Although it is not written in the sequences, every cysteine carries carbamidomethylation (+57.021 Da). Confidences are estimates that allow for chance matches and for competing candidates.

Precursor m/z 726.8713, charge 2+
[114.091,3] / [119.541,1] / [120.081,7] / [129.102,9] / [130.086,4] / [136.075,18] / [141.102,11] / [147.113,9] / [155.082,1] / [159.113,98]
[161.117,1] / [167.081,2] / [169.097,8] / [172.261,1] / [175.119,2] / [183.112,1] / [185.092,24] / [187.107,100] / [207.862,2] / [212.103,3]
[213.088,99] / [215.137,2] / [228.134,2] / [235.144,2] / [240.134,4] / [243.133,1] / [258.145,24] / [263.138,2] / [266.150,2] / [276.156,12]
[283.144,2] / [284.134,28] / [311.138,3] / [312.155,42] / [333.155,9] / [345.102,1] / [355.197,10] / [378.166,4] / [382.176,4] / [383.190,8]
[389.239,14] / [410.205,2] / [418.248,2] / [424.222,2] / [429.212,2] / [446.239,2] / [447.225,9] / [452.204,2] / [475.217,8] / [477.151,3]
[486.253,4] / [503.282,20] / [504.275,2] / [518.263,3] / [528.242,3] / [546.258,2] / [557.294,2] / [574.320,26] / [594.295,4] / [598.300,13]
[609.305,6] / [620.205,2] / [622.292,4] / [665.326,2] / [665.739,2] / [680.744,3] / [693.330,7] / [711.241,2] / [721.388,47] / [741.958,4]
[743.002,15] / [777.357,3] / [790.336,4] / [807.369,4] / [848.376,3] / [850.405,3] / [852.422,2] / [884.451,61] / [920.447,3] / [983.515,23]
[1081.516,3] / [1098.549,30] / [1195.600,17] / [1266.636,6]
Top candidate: SVAPDVYFANLEK (confidence 99%)
Modified residues: none | Chemical formula: C67H101N15O21 | Error: -1.1 ppm | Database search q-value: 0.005
Fragment matches: y_1 = 147.113 | y_2 = 276.156 | y_3 = 389.239 | y_4 = 503.282 | y_5 = 574.320 | y_6 = 721.388 | y_7 = 884.451 | y_8 = 983.515 | y_9 = 1098.549 | y_10 = 1195.600 | y_10 2+ = 598.300 | y_11 = 1266.636 | b_2 = 187.107 | b_3 = 258.145 | b_4 = 355.197 | y_1-H2O = 129.102 | y_1-NH3 = 130.086 | y_4-NH3 = 486.253 | y_5-NH3 = 557.294 | y_9-NH3 = 1081.516 | b_2-H2O = 169.097 | b_3-H2O = 240.134 | a_2 = 159.113 | int. PD-CO = 185.092 | int. PD = 213.088 | int. LE-CO = 215.137 | int. NL = 228.134 | int. VY-CO = 235.144 | int. LE = 243.133 | int. VY = 263.138 | int. YF-CO = 283.144 | int. YF = 311.138 | int. PDV = 312.155 | int. FAN = 333.155 | int. DVY = 378.166 | int. YFA = 382.176 | int. VAPD = 383.190 | int. VYF = 410.205 | int. FANL = 446.239 | int. PDVY = 475.217 | imm. F = 120.081 | imm. Y = 136.075

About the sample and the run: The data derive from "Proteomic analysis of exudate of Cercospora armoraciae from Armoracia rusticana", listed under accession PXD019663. This sample is of Cercospora armoraciae origin. Experimental condition: material: hyphal exudate droplets; medium: potato dextrose agar; time: 20 days growth. The proteins underwent trypsin digestion. The instrument used was Orbitrap Fusion Lumos.